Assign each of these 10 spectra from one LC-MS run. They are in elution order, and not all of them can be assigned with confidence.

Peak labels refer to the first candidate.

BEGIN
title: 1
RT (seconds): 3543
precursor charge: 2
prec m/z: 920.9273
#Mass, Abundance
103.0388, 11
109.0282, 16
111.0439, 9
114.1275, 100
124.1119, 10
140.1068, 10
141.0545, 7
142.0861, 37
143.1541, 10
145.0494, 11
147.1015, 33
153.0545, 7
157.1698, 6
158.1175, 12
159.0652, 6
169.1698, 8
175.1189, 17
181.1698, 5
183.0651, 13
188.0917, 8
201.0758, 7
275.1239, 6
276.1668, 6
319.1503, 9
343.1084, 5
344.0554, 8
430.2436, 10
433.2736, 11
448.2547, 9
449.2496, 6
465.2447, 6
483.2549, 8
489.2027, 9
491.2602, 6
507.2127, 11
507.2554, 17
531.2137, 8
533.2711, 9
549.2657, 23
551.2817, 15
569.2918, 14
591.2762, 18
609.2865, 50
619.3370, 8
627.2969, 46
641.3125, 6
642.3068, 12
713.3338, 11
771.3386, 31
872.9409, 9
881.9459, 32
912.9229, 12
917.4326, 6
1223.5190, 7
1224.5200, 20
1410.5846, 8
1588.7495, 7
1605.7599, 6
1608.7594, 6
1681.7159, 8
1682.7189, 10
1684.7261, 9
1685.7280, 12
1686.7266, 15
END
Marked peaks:
y1 175.1189
y2 276.1668
b1 433.2736
b3 619.3370
Rank 1: (tmtpro)-QADSEMTGY(ph)VVTR
Posterior probability: 80%
Not ruled out: (tmtpro)-QADS(ph)EMTGYVVTR - 10%

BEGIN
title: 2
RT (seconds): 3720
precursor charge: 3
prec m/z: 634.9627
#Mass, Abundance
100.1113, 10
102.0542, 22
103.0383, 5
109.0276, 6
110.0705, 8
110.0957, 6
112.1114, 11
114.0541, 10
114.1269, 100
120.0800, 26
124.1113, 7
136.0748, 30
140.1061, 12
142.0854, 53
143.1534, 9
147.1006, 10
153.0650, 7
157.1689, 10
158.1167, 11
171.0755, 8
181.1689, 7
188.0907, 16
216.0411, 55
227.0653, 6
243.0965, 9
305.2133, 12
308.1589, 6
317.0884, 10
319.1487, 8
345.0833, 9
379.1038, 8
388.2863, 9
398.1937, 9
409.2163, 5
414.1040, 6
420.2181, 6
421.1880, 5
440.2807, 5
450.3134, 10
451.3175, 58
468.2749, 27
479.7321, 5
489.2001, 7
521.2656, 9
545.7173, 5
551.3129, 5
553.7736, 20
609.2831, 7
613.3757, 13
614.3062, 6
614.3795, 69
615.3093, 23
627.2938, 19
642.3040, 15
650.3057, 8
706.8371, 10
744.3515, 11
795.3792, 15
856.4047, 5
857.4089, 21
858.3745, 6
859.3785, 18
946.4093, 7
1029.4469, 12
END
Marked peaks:
E immonium 102.0542
b1 114.0541
F immonium 120.0800
Y immonium 136.0748
Y(ph) immonium 216.0411
b2 243.0965
cleaved tag 305.2133
y4 420.2181
y5 521.2656
b7 2+ 627.2938
y6 650.3057
y9 2+ 706.8371
Rank 1: (ac)-AEFTSY(ph)K(tmtpro)ETASSR
Posterior probability: 90%
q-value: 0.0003

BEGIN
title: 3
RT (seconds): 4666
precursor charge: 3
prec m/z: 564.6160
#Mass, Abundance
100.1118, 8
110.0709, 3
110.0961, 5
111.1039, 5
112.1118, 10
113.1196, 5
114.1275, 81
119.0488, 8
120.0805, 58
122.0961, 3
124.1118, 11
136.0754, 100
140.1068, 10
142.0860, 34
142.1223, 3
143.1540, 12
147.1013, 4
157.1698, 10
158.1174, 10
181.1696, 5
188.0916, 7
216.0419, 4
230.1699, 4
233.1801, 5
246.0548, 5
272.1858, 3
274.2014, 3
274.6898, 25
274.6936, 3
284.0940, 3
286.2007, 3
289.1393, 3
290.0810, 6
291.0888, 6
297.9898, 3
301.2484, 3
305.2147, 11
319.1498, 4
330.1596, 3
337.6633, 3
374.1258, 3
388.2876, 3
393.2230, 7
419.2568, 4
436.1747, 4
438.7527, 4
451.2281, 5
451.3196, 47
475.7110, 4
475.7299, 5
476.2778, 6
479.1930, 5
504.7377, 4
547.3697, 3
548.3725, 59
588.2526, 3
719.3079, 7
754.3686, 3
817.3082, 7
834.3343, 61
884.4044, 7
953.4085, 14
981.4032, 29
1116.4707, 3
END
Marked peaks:
F immonium 120.0805
Y immonium 136.0754
Y(ph) immonium 216.0419
y2 2+ 274.6898
cleaved tag 305.2147
b1 419.2568
y1 451.3196
b2 476.2778
y2 548.3725
b3 719.3079
b4-NH3 817.3082
b4 834.3343
a5 953.4085
b5 981.4032
Rank 1: (tmtpro)-NGY(ph)DFYPK(tmtpro)
Posterior probability: 99%
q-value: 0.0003

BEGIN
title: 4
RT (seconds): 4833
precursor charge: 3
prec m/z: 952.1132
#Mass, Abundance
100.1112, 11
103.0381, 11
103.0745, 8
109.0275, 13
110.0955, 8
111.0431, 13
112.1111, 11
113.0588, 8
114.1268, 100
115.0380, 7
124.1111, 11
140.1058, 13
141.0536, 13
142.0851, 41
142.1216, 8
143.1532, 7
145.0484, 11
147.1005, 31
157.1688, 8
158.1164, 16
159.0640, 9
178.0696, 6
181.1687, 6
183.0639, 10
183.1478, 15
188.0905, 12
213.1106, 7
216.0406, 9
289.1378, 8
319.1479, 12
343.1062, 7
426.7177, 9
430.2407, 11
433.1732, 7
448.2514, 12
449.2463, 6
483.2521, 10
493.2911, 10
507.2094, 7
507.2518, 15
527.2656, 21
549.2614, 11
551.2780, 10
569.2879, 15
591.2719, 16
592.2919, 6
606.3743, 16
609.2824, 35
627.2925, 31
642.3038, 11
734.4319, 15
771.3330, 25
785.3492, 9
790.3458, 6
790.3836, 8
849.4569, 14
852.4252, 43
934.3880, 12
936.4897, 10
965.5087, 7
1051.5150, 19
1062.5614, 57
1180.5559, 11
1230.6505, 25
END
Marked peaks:
Y(ph) immonium 216.0406
y7 2+ 426.7177
b2 493.2911
y4 527.2656
b3 606.3743
b4 734.4319
b5 849.4569
y7 852.4252
b6 936.4897
y8 965.5087
b7 1051.5150
y9 1062.5614
b8 1180.5559
y11 1230.6505
Rank 1: (tmtpro)-STLQDSDEY(ph)SNPAPLPLDQHSR
Posterior probability: 95%
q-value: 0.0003

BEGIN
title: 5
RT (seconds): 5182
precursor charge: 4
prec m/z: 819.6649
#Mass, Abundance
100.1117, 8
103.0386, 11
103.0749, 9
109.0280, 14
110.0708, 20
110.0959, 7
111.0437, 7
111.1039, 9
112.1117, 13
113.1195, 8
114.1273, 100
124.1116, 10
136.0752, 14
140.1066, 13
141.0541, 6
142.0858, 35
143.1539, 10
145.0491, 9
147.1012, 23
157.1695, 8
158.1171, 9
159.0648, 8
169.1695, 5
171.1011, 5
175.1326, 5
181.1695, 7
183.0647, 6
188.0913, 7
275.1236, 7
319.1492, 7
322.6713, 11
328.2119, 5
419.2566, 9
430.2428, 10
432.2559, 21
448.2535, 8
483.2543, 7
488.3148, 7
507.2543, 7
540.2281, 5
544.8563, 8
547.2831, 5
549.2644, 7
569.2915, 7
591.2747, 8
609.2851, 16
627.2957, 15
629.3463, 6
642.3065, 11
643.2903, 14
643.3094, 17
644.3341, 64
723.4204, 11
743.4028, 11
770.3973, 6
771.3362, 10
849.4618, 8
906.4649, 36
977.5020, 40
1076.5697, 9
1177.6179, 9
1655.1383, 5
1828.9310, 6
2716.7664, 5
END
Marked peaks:
H immonium 110.0708
Y immonium 136.0752
y6 2+ 322.6713
y4 432.2559
b3 2+ 488.3148
b4 2+ 544.8563
y5 547.2831
y6 644.3341
b7 2+ 723.4204
y7 743.4028
b9 2+ 849.4618
y8 906.4649
y9 977.5020
y10 1076.5697
y11 1177.6179
Rank 1: (tmtpro)-K(tmtpro)THIQDNHDGTY(ph)TVAYVPDVTGR
Posterior probability: 95%
Not ruled out: (tmtpro)-K(tmtpro)THIQDNHDGT(ph)YTVAYVPDVTGR - 5%

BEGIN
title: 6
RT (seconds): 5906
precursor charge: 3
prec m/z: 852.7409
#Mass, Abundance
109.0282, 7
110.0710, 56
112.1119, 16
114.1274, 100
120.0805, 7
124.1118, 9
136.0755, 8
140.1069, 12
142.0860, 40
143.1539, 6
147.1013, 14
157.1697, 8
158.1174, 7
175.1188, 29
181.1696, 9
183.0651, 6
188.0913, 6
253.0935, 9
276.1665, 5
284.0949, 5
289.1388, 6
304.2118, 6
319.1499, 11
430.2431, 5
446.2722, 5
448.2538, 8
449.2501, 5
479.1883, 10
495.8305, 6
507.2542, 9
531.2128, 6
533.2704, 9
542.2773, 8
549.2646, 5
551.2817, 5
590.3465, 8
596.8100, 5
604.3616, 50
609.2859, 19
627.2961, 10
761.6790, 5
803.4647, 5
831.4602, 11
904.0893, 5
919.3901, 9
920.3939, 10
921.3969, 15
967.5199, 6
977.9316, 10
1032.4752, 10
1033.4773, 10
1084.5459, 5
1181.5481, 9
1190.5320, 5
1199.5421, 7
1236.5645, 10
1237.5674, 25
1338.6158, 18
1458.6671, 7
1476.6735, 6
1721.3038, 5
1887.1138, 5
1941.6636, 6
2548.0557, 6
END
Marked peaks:
H immonium 110.0710
F immonium 120.0805
Y immonium 136.0755
y1 175.1188
y2 276.1665
y4 446.2722
internal DPEH 479.1883
b3 604.3616
y7 919.3901
y7 13C 920.3939
b6 967.5199
y8 1032.4752
y8 13C 1033.4773
y10 1236.5645
Rank 1: (tmtpro)-IADPEHDHTGFLTEY(ph)VATR
Posterior probability: 90%

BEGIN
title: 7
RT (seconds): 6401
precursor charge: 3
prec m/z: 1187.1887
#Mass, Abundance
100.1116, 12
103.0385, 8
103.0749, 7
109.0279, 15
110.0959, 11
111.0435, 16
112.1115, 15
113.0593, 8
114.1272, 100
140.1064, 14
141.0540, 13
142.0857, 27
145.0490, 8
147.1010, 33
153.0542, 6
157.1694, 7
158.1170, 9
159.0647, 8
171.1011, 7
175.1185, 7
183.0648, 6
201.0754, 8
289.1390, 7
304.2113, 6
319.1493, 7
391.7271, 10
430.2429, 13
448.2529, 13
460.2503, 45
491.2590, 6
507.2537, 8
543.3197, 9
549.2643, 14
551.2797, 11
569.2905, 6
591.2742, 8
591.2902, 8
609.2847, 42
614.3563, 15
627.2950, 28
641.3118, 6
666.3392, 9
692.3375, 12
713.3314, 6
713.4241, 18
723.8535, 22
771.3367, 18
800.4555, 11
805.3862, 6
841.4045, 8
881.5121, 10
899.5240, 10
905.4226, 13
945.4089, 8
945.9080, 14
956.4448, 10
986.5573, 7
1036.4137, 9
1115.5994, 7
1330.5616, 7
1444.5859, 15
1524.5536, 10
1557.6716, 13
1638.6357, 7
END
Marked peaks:
y1 175.1185
b5-H2O 2+ 391.7271
y4 460.2503
b2 543.3197
y5 591.2902
b3 614.3563
b10 2+ 666.3392
y6 692.3375
b4 713.4241
b11 2+ 723.8535
b5 800.4555
b6-H2O 881.5121
b6 899.5240
b14 2+ 945.4089
b14 2+ 13C 945.9080
y8 956.4448
b7 986.5573
b8 1115.5994
y12 1444.5859
y13 1557.6716
Rank 1: (tmtpro)-THAVSVSETDDY(ph)AEIIDEEDTYTMPSTR
Posterior probability: 65%
Not ruled out: (tmtpro)-THAVSVSETDDYAEIIDEEDTY(ph)TMPSTR - 30%

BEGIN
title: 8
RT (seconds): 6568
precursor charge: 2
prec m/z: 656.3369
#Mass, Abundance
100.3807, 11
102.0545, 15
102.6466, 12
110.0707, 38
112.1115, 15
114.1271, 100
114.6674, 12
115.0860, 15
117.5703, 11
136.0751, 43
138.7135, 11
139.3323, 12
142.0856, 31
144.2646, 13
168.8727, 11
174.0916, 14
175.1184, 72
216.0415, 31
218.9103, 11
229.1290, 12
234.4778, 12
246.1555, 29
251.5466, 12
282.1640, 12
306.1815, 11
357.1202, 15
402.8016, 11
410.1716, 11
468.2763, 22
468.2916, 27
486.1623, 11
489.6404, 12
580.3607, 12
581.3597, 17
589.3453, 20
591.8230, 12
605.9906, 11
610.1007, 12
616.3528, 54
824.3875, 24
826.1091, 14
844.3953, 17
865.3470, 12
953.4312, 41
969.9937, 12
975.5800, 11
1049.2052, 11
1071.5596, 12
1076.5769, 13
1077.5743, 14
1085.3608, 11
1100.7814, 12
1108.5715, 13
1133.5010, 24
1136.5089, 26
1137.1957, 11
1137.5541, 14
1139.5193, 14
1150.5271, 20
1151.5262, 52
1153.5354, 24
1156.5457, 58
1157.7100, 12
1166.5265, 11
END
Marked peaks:
E immonium 102.0545
Y immonium 136.0751
y1 175.1184
Y(ph) immonium 216.0415
y2-NH3 229.1290
y2 246.1555
b1 468.2763
internal LY(ph)E 486.1623
b2 581.3597
b3 824.3875
y6 844.3953
b4 953.4312
b6 1137.5541
Rank 1: (tmtpro)-YLY(ph)EIAR
Posterior probability: 99%
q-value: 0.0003

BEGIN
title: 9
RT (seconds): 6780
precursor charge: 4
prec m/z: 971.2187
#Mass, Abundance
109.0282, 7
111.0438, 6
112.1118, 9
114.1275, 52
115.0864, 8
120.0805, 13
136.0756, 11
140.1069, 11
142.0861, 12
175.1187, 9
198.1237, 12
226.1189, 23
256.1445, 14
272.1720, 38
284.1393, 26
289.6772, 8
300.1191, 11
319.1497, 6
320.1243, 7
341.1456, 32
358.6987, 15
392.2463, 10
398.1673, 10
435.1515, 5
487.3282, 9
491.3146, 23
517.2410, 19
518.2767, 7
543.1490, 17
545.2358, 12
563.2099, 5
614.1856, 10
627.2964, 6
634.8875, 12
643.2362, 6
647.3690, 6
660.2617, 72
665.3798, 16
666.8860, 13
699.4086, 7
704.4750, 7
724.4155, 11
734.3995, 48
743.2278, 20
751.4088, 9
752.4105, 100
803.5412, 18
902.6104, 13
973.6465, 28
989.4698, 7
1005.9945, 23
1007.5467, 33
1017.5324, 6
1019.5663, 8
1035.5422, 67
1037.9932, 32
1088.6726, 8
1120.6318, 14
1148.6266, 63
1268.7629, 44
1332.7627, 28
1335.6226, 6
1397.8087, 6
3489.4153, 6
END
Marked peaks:
F immonium 120.0805
Y immonium 136.0756
y1 175.1187
internal PQ-CO 198.1237
internal PQ 226.1189
internal PW-CO 256.1445
y2 272.1720
internal PW 284.1393
internal DPS 300.1191
internal DGF 320.1243
internal PQD 341.1456
b1 392.2463
internal PQDG 398.1673
internal DGFD 435.1515
y6 2+ 487.3282
b2 491.3146
internal PSDY(ph) 543.1490
internal PQDGF 545.2358
internal PSDY(ph)A 614.1856
y9-CH4SO 2+ 634.8875
b4-H2O 647.3690
internal PQDGFD 660.2617
b4 665.3798
y9 2+ 666.8860
y3 704.4750
a5 724.4155
b5-H2O 734.3995
internal PSDY(ph)AE 743.2278
b5 752.4105
y4 803.5412
y5 902.6104
y6 973.6465
y14 2+ 989.4698
y15-CH4SO 2+ 1005.9945
a7 1007.5467
b7-H2O 1017.5324
b7 1035.5422
y15 2+ 1037.9932
y7 1088.6726
a8 1120.6318
b8 1148.6266
y9-CH4SO 1268.7629
y9 1332.7627
y10-CH4SO 1397.8087
Rank 1: (tmtpro)-SVSSSPWLPQDGFDPSDY(ph)AEPM(ox)DAVVK(tmtpro)PR
Posterior probability: 95%

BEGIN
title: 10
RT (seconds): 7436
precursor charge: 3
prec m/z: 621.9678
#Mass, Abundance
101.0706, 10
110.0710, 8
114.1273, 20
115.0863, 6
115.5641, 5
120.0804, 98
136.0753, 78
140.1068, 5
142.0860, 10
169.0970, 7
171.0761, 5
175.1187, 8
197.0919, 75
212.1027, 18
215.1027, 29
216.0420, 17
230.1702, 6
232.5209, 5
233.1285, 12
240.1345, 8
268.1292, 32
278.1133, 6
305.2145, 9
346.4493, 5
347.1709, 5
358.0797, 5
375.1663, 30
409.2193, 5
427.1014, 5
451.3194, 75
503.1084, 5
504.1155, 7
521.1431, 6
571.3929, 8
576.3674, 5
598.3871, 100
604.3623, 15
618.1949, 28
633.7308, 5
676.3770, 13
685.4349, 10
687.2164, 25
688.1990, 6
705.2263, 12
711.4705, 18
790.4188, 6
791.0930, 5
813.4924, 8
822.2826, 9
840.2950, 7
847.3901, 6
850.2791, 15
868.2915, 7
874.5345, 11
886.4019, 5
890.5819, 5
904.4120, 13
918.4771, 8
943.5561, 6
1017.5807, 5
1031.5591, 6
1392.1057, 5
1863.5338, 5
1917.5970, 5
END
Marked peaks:
F immonium 120.0804
Y immonium 136.0753
internal AP 169.0970
b2-H2O 197.0919
b2 215.1027
Y(ph) immonium 216.0420
b3-H2O 268.1292
internal YN 278.1133
cleaved tag 305.2145
internal NY(ph) 358.0797
internal PYN 375.1663
y1 451.3194
internal YNY(ph) 521.1431
y2 598.3871
internal PYNY(ph) 618.1949
internal PYNY(ph)S 705.2263
y3 711.4705
internal PYNY(ph)SY 868.2915
y4 874.5345
y5-H2O 943.5561
Rank 1: (ac)-ATAPYNY(ph)SYIFK(tmtpro)
Posterior probability: 35%
Not ruled out: (ac)-ATAPYNYS(ph)YIFK(tmtpro) - 30%; (ac)-ATAPY(ph)NYSYIFK(tmtpro) - 25%

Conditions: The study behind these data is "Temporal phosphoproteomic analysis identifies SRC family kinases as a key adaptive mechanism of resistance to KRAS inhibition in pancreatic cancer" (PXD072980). Source organism: Homo sapiens. Recorded for this sample: strain: SW1990; material: pancreatic cancer cells. The protein sample was treated with trypsin for digestion. The peptide ions were fragmented by HCD; the mass spectrometer was Orbitrap Exploris 480.